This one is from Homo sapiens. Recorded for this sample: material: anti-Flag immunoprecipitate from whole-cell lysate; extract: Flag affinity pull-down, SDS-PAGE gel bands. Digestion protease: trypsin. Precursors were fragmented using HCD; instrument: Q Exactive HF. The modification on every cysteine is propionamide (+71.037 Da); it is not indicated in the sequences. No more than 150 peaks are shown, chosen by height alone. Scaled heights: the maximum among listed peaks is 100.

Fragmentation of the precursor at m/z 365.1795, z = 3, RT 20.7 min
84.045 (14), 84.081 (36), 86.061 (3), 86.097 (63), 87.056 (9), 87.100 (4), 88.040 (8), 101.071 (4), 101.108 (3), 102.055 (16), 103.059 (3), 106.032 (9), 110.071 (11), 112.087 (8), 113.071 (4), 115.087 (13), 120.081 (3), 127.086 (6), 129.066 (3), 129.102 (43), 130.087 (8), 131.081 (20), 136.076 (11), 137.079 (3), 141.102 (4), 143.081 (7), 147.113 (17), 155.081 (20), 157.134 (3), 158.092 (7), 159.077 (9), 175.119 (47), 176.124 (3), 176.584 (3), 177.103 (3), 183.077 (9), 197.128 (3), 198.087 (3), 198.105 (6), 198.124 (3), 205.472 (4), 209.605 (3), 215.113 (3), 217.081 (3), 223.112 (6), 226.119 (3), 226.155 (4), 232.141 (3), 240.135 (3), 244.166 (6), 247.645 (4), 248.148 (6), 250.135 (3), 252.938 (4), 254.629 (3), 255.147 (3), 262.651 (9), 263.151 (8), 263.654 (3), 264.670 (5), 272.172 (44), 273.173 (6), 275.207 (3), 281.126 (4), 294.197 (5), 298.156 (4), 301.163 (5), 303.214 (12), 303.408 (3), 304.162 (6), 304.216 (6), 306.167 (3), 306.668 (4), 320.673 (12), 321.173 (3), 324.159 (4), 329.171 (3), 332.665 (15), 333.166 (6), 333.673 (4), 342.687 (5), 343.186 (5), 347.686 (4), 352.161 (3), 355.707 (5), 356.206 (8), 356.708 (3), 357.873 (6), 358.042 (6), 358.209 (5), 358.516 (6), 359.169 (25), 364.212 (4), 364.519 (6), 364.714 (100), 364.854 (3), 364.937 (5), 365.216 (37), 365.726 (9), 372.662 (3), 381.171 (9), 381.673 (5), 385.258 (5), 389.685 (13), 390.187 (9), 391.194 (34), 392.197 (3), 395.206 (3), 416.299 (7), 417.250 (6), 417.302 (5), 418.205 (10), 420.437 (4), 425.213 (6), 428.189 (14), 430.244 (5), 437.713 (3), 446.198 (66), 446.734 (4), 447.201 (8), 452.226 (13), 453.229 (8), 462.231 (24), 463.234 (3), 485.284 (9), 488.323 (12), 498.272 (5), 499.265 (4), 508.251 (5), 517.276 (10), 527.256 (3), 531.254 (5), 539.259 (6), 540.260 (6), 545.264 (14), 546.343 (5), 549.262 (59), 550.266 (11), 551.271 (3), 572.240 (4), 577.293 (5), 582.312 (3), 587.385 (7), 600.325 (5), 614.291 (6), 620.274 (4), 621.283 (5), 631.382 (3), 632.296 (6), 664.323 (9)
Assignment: RSDSVSASER [confident]
Calculated monoisotopic mass: 1092.5160 Da; Error: +0.6 ppm; Bond coverage: 7 of 9; Protein: 17S U2 SnRNP complex component HTATSF1 (HTATSF1, O43719); Protein positions: 384-393
Peak labels: b4 446.198 | y5 549.262 | y1 175.119 | y3 391.194 | b3 359.169 | y4 462.231 | immonium E 102.055 | b5 545.264 | b4-H2O 428.189 | immonium E-H2O 84.045 | y5 isotope 550.266 | a5 517.276 | a4 418.205 | b4 isotope 447.201 | immonium R-NH3 112.087 | immonium D 88.040 | y1-NH3 158.092 | b6-H2O 614.291 | b6 632.296 | y2 304.162 | y5-H2O 531.254 | y4 isotope 463.234 | y1 isotope 176.124 | y3 isotope 392.197 | b5-H2O 527.256 | immonium E isotope 103.059 | y5 2nd isotope 551.271